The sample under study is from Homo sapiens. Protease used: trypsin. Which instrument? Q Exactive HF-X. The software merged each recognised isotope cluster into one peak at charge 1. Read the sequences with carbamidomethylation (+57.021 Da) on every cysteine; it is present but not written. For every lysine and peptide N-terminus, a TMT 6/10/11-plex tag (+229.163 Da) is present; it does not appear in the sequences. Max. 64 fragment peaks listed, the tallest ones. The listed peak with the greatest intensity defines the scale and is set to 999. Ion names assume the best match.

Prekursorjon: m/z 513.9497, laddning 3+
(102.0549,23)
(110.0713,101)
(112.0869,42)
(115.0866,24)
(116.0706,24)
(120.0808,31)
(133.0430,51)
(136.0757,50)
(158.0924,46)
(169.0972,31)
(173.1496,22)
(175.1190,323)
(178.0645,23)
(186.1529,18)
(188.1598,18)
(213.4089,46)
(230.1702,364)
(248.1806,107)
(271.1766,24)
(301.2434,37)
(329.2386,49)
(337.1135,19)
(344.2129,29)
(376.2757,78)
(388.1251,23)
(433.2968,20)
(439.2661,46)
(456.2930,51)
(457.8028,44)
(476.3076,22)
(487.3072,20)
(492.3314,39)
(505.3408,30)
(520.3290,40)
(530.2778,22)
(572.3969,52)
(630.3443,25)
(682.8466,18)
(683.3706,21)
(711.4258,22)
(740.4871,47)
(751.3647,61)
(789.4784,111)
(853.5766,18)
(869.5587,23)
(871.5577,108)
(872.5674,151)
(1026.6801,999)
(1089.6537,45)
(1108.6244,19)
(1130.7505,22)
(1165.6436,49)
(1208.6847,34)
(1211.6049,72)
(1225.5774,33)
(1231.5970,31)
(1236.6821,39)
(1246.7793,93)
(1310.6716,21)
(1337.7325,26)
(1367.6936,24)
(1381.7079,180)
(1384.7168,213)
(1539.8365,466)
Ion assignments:
ion	m/z
E immonium	102.0549
R-NH3 immonium	112.0869
F immonium	120.0808
C(cam) immonium	133.0430
y1-NH3	158.0924
y1	175.1190
intact tag	230.1702
a1	301.2434
b1	329.2386
b2	476.3076
b8²⁺	683.3706
b4	751.3647
y5	789.4784
b5	1108.6244
b6	1165.6436
a7	1208.6847
y8	1211.6049
b7	1236.6821
precursor	1539.8365
First choice: VFCDKGAER [near certain, 99%]
Mods: only the fixed ones
Calculated monoisotopic mass: 1538.8281 Da
Intensity explained: 38%
Residues whose order the peaks leave open: C3-D4